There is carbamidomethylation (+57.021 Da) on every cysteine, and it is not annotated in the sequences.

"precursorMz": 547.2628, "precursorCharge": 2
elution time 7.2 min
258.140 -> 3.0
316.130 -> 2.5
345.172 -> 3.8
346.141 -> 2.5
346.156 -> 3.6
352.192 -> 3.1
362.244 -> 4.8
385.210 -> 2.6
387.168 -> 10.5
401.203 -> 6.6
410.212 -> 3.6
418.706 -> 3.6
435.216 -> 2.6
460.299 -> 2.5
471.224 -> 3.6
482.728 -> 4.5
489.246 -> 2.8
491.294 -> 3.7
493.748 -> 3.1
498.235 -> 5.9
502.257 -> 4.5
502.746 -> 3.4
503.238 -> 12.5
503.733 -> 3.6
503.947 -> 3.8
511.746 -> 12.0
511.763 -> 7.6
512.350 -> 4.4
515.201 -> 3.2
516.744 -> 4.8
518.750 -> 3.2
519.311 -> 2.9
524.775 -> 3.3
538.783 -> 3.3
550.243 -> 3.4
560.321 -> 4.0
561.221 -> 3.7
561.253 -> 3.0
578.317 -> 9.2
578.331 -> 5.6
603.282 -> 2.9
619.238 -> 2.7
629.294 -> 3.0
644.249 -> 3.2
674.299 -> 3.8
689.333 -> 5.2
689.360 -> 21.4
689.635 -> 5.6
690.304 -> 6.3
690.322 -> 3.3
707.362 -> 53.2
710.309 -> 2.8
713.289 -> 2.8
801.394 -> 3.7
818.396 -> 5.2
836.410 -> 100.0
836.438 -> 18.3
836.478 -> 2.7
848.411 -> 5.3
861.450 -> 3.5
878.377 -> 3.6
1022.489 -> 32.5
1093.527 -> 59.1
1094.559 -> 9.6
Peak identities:
316.130  WE internal
362.244  y3
387.168  b3
418.706  y7(2+)
502.746  y8-H2O(2+)
503.238  y8-NH3(2+)
511.746  y8(2+)
578.317  y5
689.360  y6-H2O
707.362  y6
818.396  y7-H2O
836.410  y7
1022.489  y8
1093.527  p
Leading candidate: AWEESEKSK [very high]
Modified residues: none | Formula: C47H72N12O18 | Mass error: +2.1 ppm | Explained intensity: 61% | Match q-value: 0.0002 | Neutral mass: 1092.511 Da | Residues whose order the peaks leave open: S5-E6, K7-K9

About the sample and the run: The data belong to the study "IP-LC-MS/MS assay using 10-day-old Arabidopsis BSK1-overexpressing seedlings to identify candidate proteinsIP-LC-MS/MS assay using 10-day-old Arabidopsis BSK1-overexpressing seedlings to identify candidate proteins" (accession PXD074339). The analysed material came from Arabidopsis thaliana. The sample: material: seedlings; time: 10 days; extract: anti-GFP immunoprecipitation. Peptides were produced with trypsin as the protease. Fragmentation was carried out by CID, with timsTOF Pro as the instrument.